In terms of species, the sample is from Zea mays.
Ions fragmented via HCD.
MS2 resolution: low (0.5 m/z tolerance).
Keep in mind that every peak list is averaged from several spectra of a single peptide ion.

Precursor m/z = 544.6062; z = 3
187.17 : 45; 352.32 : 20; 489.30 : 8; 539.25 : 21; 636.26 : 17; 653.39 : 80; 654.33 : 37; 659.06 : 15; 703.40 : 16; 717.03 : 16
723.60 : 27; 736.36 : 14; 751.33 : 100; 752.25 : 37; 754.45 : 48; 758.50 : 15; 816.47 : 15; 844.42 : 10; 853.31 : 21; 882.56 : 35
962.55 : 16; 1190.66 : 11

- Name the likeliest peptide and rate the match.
  AQELPLKTPENS(+79.97)PK (confidence 98%)

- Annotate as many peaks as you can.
  b5 = 539.25; y5-18 = 636.26; y6-98 = 653.39; y12^2 = 717.03; y6 = 751.33; y6 13C = 752.25; y7-98 = 754.45; y8-98 = 882.56; y8-18 = 962.55; y10 = 1190.66